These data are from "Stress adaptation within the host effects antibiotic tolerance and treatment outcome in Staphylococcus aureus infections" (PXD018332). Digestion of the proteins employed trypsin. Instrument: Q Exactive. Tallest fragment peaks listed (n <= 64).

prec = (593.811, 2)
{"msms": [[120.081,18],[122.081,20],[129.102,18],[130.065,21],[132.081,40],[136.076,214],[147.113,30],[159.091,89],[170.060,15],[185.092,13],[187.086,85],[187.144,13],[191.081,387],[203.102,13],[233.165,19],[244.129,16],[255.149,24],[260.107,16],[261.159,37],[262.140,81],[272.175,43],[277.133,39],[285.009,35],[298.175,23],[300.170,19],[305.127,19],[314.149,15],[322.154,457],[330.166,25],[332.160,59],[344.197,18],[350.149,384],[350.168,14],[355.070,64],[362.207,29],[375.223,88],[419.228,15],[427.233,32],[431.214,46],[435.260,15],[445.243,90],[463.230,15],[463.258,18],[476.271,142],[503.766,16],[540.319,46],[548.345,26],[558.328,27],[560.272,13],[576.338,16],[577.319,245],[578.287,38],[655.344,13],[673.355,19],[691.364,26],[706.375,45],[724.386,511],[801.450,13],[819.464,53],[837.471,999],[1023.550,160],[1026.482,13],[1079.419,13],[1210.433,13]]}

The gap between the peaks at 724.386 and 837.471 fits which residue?
A residue mass of 113.084, that of leucine or isoleucine (L/I), matches the observed gap of 113.085.

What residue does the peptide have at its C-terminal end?
K = lysine.

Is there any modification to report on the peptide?
No, nothing to report.

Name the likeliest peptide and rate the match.
* YWLFTTLDK | 0.99

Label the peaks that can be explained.
- 120.081: Imm-F
- 129.102: y1-18
- 136.076: Imm-Y
- 147.113: y1
- 159.091: Imm-W
- 185.092: internal TT-18
- 203.102: internal TT
- 233.165: internal LF-28
- 244.129: y2-18
- 261.159: internal LF
- 262.140: y2
- 272.175: internal WL-28
- 300.170: internal WL
- 322.154: a2
- 330.166: internal TLD
- 332.160: internal FTT-18
- 344.197: internal LFT-18
- 350.149: b2
- 350.168: internal FTT
- 362.207: internal LFT
- 375.223: y3
- 431.214: internal TTLD
- 463.230: b3
- 463.258: internal LFTT
- 476.271: y4
- 503.766: y8-17^2+
- 577.319: y5
- 706.375: y6-18
- 724.386: y6
- 819.464: y7-18
- 837.471: y7
- 1023.550: y8

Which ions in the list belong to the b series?
b2 and b3.

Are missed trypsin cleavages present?
No missed sites.